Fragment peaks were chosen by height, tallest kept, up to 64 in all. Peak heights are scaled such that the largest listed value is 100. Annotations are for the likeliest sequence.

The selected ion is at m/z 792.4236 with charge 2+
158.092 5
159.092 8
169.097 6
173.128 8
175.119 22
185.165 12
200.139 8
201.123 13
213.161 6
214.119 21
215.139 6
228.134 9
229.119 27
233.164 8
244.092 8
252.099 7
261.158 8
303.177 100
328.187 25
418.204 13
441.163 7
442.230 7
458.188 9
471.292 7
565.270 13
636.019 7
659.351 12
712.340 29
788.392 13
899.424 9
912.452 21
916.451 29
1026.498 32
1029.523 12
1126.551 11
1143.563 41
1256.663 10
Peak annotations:
| m/z | ion |
|---|---|
| 158.092 | y1-NH3 |
| 175.119 | y1 |
| 185.165 | internal VI-CO |
| 200.139 | internal IN-CO |
| 201.123 | a2 |
| 213.161 | internal VI |
| 228.134 | internal IN |
| 229.119 | b2 |
| 244.092 | internal DQ |
| 303.177 | y2 |
| 328.187 | b3 |
| 418.204 | y3 |
| 442.230 | internal DVIN |
| 659.351 | y5 |
| 788.392 | y6 |
| 899.424 | y7-NH3 |
| 916.451 | y7 |
| 1029.523 | y8 |
| 1126.551 | y9-NH3 |
| 1143.563 | y9 |
| 1256.663 | y10 |
Top candidate: LDVINLQEQLDQR (confidence 0.99)
Mods: none | Molecular formula: C67H114N20O24 | Precursor error: +0.7 ppm | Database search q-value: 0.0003 | Observed mass: 1582.833 Da | Residues the ladder does not order: L1-D2, Q9-L10

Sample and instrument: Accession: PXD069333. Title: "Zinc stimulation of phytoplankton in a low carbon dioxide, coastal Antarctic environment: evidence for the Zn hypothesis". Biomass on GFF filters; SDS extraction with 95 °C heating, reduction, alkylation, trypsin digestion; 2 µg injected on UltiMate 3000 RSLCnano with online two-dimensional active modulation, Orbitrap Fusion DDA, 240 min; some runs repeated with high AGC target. Conditions of this sample: organism: marine phytoplankton community (marine metagenome); material: seawater particulate biomass on GFF filter; setting: coastal Antarctic surface ocean, shipboard incubation; treatment: unamended control. Protease for the digest: trypsin. Spectrometer: Orbitrap Fusion.